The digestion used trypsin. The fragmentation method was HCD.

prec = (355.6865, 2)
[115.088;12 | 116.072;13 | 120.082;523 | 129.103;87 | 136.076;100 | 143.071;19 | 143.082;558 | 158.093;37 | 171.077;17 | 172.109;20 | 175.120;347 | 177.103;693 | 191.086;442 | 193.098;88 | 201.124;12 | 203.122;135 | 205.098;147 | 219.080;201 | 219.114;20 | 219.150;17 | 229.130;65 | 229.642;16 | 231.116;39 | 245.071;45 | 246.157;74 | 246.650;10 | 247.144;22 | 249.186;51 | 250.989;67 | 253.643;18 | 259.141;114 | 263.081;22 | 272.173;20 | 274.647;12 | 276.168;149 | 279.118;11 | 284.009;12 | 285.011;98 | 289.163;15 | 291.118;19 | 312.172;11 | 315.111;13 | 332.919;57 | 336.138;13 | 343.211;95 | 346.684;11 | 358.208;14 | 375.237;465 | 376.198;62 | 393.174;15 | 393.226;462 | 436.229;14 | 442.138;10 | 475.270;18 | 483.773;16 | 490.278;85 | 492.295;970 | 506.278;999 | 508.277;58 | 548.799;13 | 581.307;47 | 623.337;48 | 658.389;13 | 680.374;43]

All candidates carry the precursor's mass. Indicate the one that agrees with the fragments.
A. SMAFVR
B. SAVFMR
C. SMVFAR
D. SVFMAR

Select C (SMVFAR). Matches (b and y ions) = 6 for A, 3 for B, 8 for C and 4 for D.

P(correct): 99%
Fragment assignments: y1 175.120, y2 246.157, y3 393.226, y4 492.295, y4^2 246.650, y5 623.337, y5^2 312.172, b2 219.080, y1-17 158.093, y2-17 229.130, y3-17 376.198, y4-17 475.270, a2 191.086, precursor-18^2 346.684, internal MV-28 203.122, internal FA 219.114, internal VF-28 219.150, internal MV 231.116, internal VF 247.144, Imm-F 120.082